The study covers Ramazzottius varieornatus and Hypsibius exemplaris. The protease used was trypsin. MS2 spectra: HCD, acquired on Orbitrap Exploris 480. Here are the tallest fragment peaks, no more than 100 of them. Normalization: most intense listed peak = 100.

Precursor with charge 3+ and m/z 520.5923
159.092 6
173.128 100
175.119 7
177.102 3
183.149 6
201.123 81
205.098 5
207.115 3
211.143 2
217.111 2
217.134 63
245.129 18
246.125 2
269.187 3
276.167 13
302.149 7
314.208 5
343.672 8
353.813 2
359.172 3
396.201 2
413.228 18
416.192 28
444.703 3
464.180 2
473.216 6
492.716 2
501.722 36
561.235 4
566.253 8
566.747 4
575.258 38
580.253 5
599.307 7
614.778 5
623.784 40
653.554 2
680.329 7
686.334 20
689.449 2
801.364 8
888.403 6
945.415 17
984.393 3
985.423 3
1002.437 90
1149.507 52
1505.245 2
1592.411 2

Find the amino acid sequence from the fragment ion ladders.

The neutral mass of the precursor (m/z 520.5923, 3+) is 1558.755 Da.

y-ion series, C-terminus onward, starting at 19.018 (water plus a proton):
y1 175.119: +156.101 = R
y2 276.167: +101.048 = T
y3 413.228: +137.061 = H
y4 599.307: +186.079 = W
y5 686.334: +87.027 = S
y6 801.364: +115.030 = D
y7 888.403: +87.039 = S
y8 945.415: +57.012 = G
y9 1002.437: +57.022 = G
y10 1149.507: +147.070 = F
The whole peptide (MH+) lies 410.26 above the last y ion, matching a stretch that the mass alone does not identify

b ladder, starting at 1.007 for a proton, read from the N-terminus:
b2 201.123: +200.116 = maybe L/I + S, or T + V; order not shown
b3 314.208: +113.085 = L/I

Joining the ladders at b 314.208 and y 1149.507: 97.05 = P

Reading, N- to C-terminus: <200.116>LPFGGSDSWHTR (unresolved stretches are given as masses). Mass does not tell L from I, so L stands for either.

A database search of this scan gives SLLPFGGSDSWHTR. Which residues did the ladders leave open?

Gap 200.116 -> SL (200.116)
Peptide mass: 1558.753 Da (calculated).

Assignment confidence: confident
Matched peaks: 159.092 W immonium, 173.128 a2, 175.119 y1, 177.102 FG-CO internal, 183.149 LP-CO internal, 201.123 b2, 205.098 FG internal, 207.115 y3++, 211.143 LP internal, 217.134 PF-CO internal, 245.129 PF internal, 276.167 y2, 302.149 PFG internal, 314.208 b3, 343.672 y5++, 359.172 PFGG internal, 396.201 y3-NH3, 413.228 y3, 416.192 y11+++, 444.703 y7++, 473.216 y8++, 492.716 y9-H2O++, 501.722 y9++, 566.253 y10-H2O++, 566.747 y10-NH3++, 575.258 y10++, 599.307 y4, 614.778 y11-H2O++, 623.784 y11++, 680.329 y12++, 686.334 y5, 801.364 y6, 888.403 y7, 945.415 y8, 985.423 y9-NH3, 1002.437 y9, 1149.507 y10